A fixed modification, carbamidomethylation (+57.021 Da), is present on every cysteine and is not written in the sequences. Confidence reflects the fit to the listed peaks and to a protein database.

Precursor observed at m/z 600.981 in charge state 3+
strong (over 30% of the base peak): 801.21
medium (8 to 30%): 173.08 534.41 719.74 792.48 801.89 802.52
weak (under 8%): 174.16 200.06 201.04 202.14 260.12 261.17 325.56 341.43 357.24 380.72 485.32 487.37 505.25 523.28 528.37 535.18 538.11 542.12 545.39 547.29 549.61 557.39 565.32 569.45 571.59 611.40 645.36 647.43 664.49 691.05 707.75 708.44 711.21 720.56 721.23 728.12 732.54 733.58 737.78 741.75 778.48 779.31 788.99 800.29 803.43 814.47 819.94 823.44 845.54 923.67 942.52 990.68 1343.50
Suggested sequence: SIYGSRFPDENFKLK
ID confidence: very high
Modified residues: none | Molecular formula: C83H125N21O24 | From protein: Peptidyl-prolyl cis-trans isomerase (PPIF, F1S2E3) | Position in protein: 149-163 | Observed mass: 1799.921 Da | Order not fixed by the main ion series: S1-I2, S5-R6, P8-K15
Peak assignments: 801.21 y13++, 719.74 y12++, 534.41 y13+++, 173.08 a2, 201.04 b2, 691.05 y11++, 664.49 b6, 990.68 y8, 569.45 y9++

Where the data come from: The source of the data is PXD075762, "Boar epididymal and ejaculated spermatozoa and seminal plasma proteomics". Species of origin: Sus scrofa domesticus. Sample details: strain: Pietrain; material: epididymal spermatozoa; health: mature fertile; fraction: gel band 16; extract: SDS extraction, SDS-PAGE in-gel tryptic digest. Proteolysis: trypsin. Instrument: LTQ Orbitrap Velos, CID. Fragments were measured at unit resolution, so match them within 0.5 m/z.